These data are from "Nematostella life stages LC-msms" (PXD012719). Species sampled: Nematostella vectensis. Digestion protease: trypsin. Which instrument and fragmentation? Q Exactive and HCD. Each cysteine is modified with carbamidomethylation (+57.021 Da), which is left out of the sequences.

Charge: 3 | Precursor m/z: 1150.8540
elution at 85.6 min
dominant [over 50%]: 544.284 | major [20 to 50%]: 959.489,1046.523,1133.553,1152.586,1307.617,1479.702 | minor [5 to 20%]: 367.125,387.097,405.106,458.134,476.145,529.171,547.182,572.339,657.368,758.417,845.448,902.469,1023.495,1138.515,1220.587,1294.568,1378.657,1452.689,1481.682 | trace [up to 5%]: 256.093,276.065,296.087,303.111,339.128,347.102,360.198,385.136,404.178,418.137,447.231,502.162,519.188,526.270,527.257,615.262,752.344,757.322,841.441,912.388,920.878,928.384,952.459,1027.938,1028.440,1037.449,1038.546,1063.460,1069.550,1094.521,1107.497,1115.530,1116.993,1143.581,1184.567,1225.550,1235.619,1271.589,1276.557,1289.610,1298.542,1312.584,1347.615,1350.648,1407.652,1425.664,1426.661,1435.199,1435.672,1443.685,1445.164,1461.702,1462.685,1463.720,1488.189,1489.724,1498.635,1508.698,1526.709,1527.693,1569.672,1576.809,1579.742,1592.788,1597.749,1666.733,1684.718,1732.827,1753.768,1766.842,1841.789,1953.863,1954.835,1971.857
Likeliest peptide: EDCAAPLGMTDHSIADSSITASSSSGGSTLPSQGR (confident)
Theoretical neutral mass: 3449.5311 Da
Share of listed intensity explained: 66%
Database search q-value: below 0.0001
Protein match: Uncharacterized protein (NEMVEDRAFT_v1g247592, A7SV43)
Measured neutral mass: 3449.540 Da
Residues the ladder does not order: E1-C3, P6-L7, G8-I14, Q33-R35
Peak annotations: internal DC (276.065), internal CAA (303.111), internal DCA (347.102), y3 (360.198), b3-H2O (387.097), b3 (405.106), internal DCAA (418.137), y4 (447.231), b4-H2O (458.134), b4 (476.145), a5 (519.188), y5-H2O (526.270), y5-NH3 (527.257), b5-H2O (529.171), y5 (544.284), b5 (547.182), y6 (657.368), b7 (757.322), y7 (758.417), y8 (845.448), y9 (902.469), b18-H2O²⁺ (920.878), y10 (959.489), b20-H2O²⁺ (1027.938), b20-H2O²⁺ iso1 (1028.440), y11 (1046.523), b21-H2O²⁺ (1063.460), y12 (1133.553), y13 (1220.587), y14-H2O (1289.610), y14 (1307.617), y28²⁺ (1347.615), y15 (1378.657), y30-H2O²⁺ (1443.685), y30²⁺ (1452.689), y16-H2O (1461.702), y16-NH3 (1462.685), y16 (1479.702), b14 (1498.635), b15 (1569.672), y17 (1592.788), y19 (1766.842), b19 (1971.857)